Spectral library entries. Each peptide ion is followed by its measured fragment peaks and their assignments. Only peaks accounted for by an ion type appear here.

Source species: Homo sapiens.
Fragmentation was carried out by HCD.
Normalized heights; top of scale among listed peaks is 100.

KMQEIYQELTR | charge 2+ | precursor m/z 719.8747
1179.608,100.0(y9) 809.421,89.6(y6) 1310.650,81.7(y10) 1051.547,72.2(y8) 922.506,59.6(y7) 711.365,32.3(precursor-NH3++) 646.356,29.4(y5) 1162.582,19.3(y9-NH3) 389.253,17.5(y3) 581.303,16.0(y9-H2O++)
630.332,15.6(b5) 260.144,15.5(b2) 175.120,15.5(y1) 518.300,14.4(y4) 370.194,11.4(b3-H2O) 388.204,10.7(b3) 276.168,10.6(y2) 258.110,10.5(internal QE) 517.247,10.3(b4) 389.152,10.1(internal MQE)
710.870,9.2(precursor-H2O++) 500.221,7.7(b4-NH3) 260.109,7.5(internal MQ) 602.336,6.9(a5) 243.117,6.6(b2-NH3) 793.392,6.4(b6) 136.077,5.8(imm(Y)) 1033.534,5.7(y8-H2O) 1050.500,5.6(b8) 499.238,5.5(b4-H2O)
242.133,4.7(b2-H2O) 612.323,4.7(b5-H2O) 590.306,4.6(y9++) 1293.622,4.5(y10-NH3) 613.310,4.5(b5-NH3) 1161.599,4.5(y9-H2O) 259.141,4.4(y2-NH3) 629.331,4.3(y5-NH3) 292.131,4.2(internal YQ) 655.832,3.5(y10++)
921.457,3.0(b7) 405.215,2.9(y6++) 215.141,1.8(internal LT) 230.115,1.8(internal QE-CO) 1292.641,1.8(y10-H2O) 240.099,1.7(internal QE-H2O) 421.175,1.7(internal YQE) 158.094,1.5(y1-NH3) 534.260,1.4(internal QEIY) 765.400,1.3(a6)
1034.522,1.2(y8-NH3) 628.342,1.1(y5-H2O)
Chance of being right: 99%

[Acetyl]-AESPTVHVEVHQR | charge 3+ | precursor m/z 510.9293
601.328,100.0(y10++) 644.843,61.1(y11++) 452.743,58.7(y7++) 668.350,48.3(y5) 904.478,44.5(y7) 767.417,43.8(y6) 243.098,42.6(b2) 114.056,41.7(b1) 401.221,37.5(y10+++) 700.862,24.4(y12-H2O++ M+1)
552.802,23.3(y9++) 700.360,21.1(y12-H2O++) 502.279,19.8(y8++) 440.238,18.8(y3) 539.306,18.2(y4) 709.866,18.2(y12++ M+1) 709.362,16.5(y12++) 635.836,16.1(y11-H2O++) 110.072,12.8(imm(H)) 303.178,12.1(y2)
175.120,11.5(y1) 237.135,10.7(internal VH) 435.238,8.2(internal PTVH) 592.819,7.6(y10-NH3++) 1003.547,7.5(y8) 1104.603,7.3(y9) 189.088,7.2(internal ES-CO) 199.072,7.2(internal ES-H2O) 268.129,7.2(internal SPT-H2O) 543.795,7.1(y9-H2O++)
199.108,6.6(internal PT) 181.097,6.5(internal PT-H2O) 330.131,6.2(b3) 430.234,6.2(y11+++) 217.083,5.6(internal ES) 209.140,5.6(internal VH-CO) 384.212,5.4(y6++) 592.325,5.2(y10-H2O++) 171.114,4.9(internal PT-CO) 650.343,4.8(y5-H2O)
302.135,4.7(a3) 534.305,4.4(internal PTVHV) 270.156,4.3(y4++) 385.210,4.1(internal SPTV) 173.129,4.0(internal TV-CO) 220.623,4.0(y3++) 366.179,3.9(internal HVE) 185.092,3.9(internal SP) 157.098,3.9(internal SP-CO) 338.183,3.9(internal TVH)
286.143,3.7(internal SPT) 663.347,3.5(internal PTVHVE) 651.330,3.4(y5-NH3) 201.124,3.2(internal TV)
Chance of being right: 99%

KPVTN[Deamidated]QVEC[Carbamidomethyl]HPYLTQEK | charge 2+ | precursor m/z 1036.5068
541.299,100.0(b5) 878.460,98.0(y7) 505.263,80.4(y4) 1028.003,80.3(precursor-NH3++) 307.212,63.0(b3-H2O) 1194.551,51.2(b10) 963.951,44.4(y16-NH3++) 325.221,41.1(b3) 129.102,38.7(y1-H2O) 426.271,36.2(b4)
1531.707,35.8(y12) 1027.499,32.9(precursor-H2O++) 972.464,30.5(y16++) 963.464,26.5(b16++) 413.203,26.4(internal PVTN[Deamidated]) 618.344,25.3(y5) 136.076,25.0(imm(Y)) 1177.539,24.8(b10-NH3) 523.288,23.9(b5-H2O) 1747.776,21.9(y14)
874.901,21.8(y14++ M+1) 1514.691,21.6(y12-NH3) 954.951,21.5(b16-NH3++) 1647.756,20.6(y13 M+1) 1176.550,12.4(b10-H2O) 1646.744,11.7(y13) 768.424,11.5(b7) 226.155,11.3(b2) 727.841,11.0(b12++) 874.401,10.7(y14++)
1567.734,10.5(b13) 197.128,10.3(internal PV) 386.205,10.2(y3-H2O) 408.260,9.4(b4-H2O) 169.134,9.3(internal PV-CO) 1175.566,9.3(y9) 387.187,9.0(y3-NH3) 1015.523,8.8(y8) 359.156,8.5(internal TQE) 825.902,8.4(b14-H2O++)
110.071,8.1(imm(H)) 597.789,8.1(b10++) 1304.590,8.0(y10) 524.276,7.7(b5-NH3) 860.445,7.7(y7-H2O) 600.339,7.5(y5-H2O) 261.123,7.4(internal PY) 404.213,7.3(y3) 898.932,6.6(b15++)
Chance of being right: 99%

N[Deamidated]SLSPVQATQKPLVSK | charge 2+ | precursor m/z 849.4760
129.102,100.0(y1-H2O) 648.388,98.1(y12++) 234.144,83.3(y2) 147.113,74.8(y1) 543.351,72.6(y5) 1295.758,63.0(y12) 971.587,59.1(y9) 298.140,47.8(b3-H2O) 691.909,43.2(y13++) 900.547,35.1(y8)
1099.639,34.4(y10) 130.086,30.1(y1-NH3) 325.187,29.8(internal PVQ) 403.183,25.1(b4) 671.448,22.8(y6) 385.171,22.6(b4-H2O) 798.386,22.3(b8) 625.328,22.1(internal PVQATQ) 396.223,21.7(internal PVQA) 333.212,21.0(y3)
101.071,20.6(imm(Q)) 550.337,15.9(y10++) 203.066,12.1(b2) 599.858,12.0(y11++) 375.187,11.6(a4) 310.212,11.5(internal PLV) 639.381,10.6(y12-H2O++) 840.455,10.3(precursor-H2O++) 316.150,9.7(b3) 599.302,9.2(b6)
101.108,8.1(imm(K)) 216.133,7.8(y2-H2O)
Chance of being right: 99%

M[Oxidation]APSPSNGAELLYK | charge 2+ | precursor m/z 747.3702
191.085,100.0(a2) 546.790,75.6(y10++ M+1) 638.334,73.7(y12++) 546.292,73.5(y10++) 1275.661,70.3(y12) 1091.575,70.0(y10) 219.080,55.3(b2) 185.093,33.7(internal PS) 157.098,22.7(internal PS-CO) 310.177,17.4(y2)
793.448,15.8(y7) 1178.612,15.6(y11) 907.491,11.3(y8) 403.166,10.9(b4) 629.825,10.8(y12-NH3++) 994.521,10.1(y9) 715.374,10.0(precursor-CH4SO++) 589.808,10.0(y11++) 536.346,8.5(y4) 423.260,8.2(y3)
147.113,7.9(y1) 316.133,6.5(b3) 1258.638,5.4(y12-NH3) 252.135,5.3(b3-CH4SO) 385.155,5.2(b4-H2O) 537.780,4.9(y10-NH3++) 738.861,4.9(precursor-NH3++) 629.328,4.8(y12-H2O++) 1074.558,4.8(y10-NH3) 136.076,4.6(imm(Y))
665.389,4.6(y5) 674.347,4.5(y13++ M+1) 129.103,4.4(y1-H2O) 673.851,3.8(y13++) 736.419,3.7(y6) 155.082,2.3(b2-CH4SO) 167.082,2.3(internal PS-H2O) 130.087,2.3(y1-NH3) 1346.708,2.2(y13) 537.283,2.2(y10-H2O++)
581.295,1.9(y11-NH3++) 369.177,1.8(internal PSPS) 375.174,1.8(a4) 339.167,1.7(b4-CH4SO) 556.239,1.6(internal PSNGAE) 483.225,1.4(internal PSPSN) 1073.568,1.4(y10-H2O) 580.803,1.2(y11-H2O++) 890.466,1.2(y8-NH3) 298.122,1.0(b3-H2O)
Chance of being right: 99%